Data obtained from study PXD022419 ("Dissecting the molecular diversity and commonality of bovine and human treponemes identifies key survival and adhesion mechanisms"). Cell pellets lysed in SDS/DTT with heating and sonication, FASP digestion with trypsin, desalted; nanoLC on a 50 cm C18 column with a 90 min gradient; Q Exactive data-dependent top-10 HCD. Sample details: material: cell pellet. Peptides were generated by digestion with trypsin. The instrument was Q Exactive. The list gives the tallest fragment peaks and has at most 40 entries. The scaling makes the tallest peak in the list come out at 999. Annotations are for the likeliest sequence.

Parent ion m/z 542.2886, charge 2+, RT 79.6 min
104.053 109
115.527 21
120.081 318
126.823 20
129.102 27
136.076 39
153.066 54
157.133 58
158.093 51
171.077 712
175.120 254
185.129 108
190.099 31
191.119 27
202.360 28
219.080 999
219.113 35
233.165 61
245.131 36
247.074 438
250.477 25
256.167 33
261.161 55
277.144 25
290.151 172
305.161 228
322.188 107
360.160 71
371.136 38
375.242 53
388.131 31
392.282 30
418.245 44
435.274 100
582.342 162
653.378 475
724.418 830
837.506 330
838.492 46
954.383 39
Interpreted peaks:
* 175.120 = y(1) +R
* 322.188 = y(2) +F
* 435.274 = y(3) +L
* 582.342 = y(4) +F
* 653.378 = y(5) +A
* 724.418 = y(6) +A
* 837.506 = y(7) +L
* 247.074 = b(2) +DM
* 360.160 = b(3) +L
* 158.093 = y(1)-NH3
* 305.161 = y(2)-NH3
* 418.245 = y(3)-NH3
* 219.080 = a(2)
* 157.133 = internal LA-CO
* 185.129 = internal LA
* 191.119 = internal AF-CO
* 219.113 = internal AF
* 233.165 = internal FL-CO
* 245.131 = internal ML
* 256.167 = internal LAA
* 261.161 = internal FL
* 290.151 = internal AAF
* 104.053 = immonium M
* 120.081 = immonium F
ID: DMLAAFLFR
Probability: 99%
Mass error: +4.0 ppm
Matched intensity: 81%
Bond coverage: 7 of 8
Neutral mass: 1082.563 Da
Residues the ladder does not order: D1-M2